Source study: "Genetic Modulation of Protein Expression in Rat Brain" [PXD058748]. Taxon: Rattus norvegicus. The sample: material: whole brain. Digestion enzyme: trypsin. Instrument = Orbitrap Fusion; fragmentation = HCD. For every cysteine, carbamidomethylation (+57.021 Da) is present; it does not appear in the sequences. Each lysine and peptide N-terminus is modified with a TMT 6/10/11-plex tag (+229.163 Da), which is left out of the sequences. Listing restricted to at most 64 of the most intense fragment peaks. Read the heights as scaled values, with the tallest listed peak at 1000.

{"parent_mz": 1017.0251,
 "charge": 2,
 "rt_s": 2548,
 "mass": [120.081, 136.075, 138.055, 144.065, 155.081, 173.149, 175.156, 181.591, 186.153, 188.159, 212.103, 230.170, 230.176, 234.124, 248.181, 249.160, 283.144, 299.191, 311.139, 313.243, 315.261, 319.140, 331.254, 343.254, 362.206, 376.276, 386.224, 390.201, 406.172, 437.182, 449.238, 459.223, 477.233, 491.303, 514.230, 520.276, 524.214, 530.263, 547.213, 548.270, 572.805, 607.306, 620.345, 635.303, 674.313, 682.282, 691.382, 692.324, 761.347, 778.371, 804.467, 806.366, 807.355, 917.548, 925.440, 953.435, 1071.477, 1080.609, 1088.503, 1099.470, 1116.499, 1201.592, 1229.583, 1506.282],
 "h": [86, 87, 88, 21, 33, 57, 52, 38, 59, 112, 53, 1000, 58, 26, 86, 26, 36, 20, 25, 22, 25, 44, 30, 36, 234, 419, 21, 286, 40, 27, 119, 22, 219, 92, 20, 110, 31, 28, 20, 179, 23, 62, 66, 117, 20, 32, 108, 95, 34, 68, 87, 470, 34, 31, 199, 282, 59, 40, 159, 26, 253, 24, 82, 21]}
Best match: CSASGNFYILAEDK (confident)
Modifications: only the fixed ones
Chemical formula: C84[13C]8H143N19[15N]2O28S
Residues the ladder does not order: none
Marked peaks:
mz,ion
376.276,y(1)
491.303,y(2)
620.345,y(3)
691.382,y(4)
804.467,y(5)
917.548,y(6)
1080.609,y(7)
390.201,b(1)
477.233,b(2)
548.270,b(3)
635.303,b(4)
692.324,b(5)
806.366,b(6)
953.435,b(7)
1116.499,b(8)
1229.583,b(9)
459.223,b(2)-H2O
530.263,b(3)-H2O
674.313,b(5)-H2O
1099.470,b(8)-NH3
362.206,a(1)
449.238,a(2)
520.276,a(3)
607.306,a(4)
778.371,a(6)
925.440,a(7)
1088.503,a(8)
1201.592,a(9)
283.144,FY-CO internal
311.139,FY internal
319.140,GNF internal
406.172,SGNF internal
120.081,Imm-F
136.075,Imm-Y
230.170,tag ion